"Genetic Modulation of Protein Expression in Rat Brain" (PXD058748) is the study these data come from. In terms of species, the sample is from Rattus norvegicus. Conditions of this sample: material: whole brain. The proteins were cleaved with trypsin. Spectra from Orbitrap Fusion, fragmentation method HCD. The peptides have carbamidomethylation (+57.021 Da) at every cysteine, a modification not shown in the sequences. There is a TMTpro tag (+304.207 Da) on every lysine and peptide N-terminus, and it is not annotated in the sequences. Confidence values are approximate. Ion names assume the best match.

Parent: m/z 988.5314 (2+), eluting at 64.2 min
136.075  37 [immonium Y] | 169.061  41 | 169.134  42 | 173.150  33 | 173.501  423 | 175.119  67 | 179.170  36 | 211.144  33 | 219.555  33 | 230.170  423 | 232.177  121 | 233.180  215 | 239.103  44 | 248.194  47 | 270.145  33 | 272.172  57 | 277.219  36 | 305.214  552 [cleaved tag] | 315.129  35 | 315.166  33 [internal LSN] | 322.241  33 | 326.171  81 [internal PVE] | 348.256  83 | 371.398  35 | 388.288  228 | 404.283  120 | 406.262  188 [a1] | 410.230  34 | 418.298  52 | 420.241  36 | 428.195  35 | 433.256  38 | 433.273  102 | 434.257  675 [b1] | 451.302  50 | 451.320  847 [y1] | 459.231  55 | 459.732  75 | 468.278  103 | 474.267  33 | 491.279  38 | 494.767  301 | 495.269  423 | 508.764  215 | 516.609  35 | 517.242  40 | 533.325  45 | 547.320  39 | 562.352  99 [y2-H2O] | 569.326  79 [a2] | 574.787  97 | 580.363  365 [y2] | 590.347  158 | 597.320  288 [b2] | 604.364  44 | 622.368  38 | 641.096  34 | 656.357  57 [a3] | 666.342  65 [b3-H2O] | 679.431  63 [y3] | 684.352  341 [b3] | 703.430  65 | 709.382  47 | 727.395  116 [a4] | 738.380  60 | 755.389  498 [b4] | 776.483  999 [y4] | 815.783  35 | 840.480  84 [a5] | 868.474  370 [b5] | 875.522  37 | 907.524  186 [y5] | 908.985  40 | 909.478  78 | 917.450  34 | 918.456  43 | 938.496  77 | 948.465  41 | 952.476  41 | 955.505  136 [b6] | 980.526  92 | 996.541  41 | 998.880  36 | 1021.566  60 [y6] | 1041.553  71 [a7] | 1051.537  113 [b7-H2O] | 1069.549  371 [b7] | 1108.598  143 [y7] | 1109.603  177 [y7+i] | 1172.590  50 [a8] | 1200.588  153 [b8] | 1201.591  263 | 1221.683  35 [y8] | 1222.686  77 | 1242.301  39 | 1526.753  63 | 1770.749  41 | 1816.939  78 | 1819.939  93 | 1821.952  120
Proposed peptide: EYSALSNMPVEK
Confidence: 0.99
Formula: C75[13C]14H144N16[15N]4O27S
Monoisotopic mass: 1975.0582 Da
Matched intensity: 56%
Order not shown by the fragments: none